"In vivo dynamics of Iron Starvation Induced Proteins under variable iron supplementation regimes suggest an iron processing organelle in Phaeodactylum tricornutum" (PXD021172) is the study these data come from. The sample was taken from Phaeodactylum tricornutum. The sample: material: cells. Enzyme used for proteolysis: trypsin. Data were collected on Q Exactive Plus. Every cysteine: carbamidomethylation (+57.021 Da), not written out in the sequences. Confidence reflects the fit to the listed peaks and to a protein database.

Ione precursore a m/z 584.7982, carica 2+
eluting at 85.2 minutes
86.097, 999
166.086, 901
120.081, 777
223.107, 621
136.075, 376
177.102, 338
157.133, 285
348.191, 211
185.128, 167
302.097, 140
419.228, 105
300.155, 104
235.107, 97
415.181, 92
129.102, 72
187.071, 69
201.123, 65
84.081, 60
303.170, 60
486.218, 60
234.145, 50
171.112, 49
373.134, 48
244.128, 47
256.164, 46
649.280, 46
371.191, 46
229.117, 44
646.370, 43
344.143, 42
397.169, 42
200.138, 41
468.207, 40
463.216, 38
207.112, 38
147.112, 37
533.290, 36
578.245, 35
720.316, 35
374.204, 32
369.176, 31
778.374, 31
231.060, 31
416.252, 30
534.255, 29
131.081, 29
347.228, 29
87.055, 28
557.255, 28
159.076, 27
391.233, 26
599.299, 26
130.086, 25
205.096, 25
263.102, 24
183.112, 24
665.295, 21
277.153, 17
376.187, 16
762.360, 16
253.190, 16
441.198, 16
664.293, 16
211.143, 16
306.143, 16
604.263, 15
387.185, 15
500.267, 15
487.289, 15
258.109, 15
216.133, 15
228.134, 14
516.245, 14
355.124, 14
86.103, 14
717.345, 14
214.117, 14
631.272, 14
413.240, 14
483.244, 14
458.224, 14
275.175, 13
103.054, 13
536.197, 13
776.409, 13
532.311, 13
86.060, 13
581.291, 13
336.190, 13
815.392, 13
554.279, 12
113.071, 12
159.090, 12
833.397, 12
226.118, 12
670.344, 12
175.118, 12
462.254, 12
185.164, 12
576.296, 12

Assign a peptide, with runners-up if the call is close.
ALYALDDALGF
Estimated confidence: high

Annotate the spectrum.
y1 +F = 166.09 | y2 +G = 223.11 | y3 +L = 336.19 | b2 +AL = 185.13 | b3 +Y = 348.19 | b4 +A = 419.23 | b5 +L = 532.31 | b7 +DD = 762.36 | b8 +A = 833.40 | y2-H2O = 205.10 | b8-H2O = 815.39 | a2 = 157.13 | a4 = 391.23 | int(DA-CO) = 159.08 | int(LG) = 171.11 | int(DA) = 187.07 | int(LD-CO) = 201.12 | int(YA-CO) = 207.11 | int(LD) = 229.12 | int(DD) = 231.06 | int(YA) = 235.11 | int(LY) = 277.15 | int(ALD) = 300.16 | int(DDA) = 302.10 | int(LDD) = 344.14 | int(ALDD) = 415.18 | int(YALD) = 463.22 | imm. L/I = 86.10 | imm. F = 120.08 | imm. Y = 136.08

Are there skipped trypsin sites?
No site was missed.

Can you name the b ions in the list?
b2, b3, b4, b5, b7 and b8.

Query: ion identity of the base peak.
For m/z 86.097, the assignment is imm. L/I: the immonium ion of leucine or isoleucine.

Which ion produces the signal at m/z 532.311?
The annotation at m/z 532.311 is b5, which stands for the first 5 residues (ALYAL), charge 1+.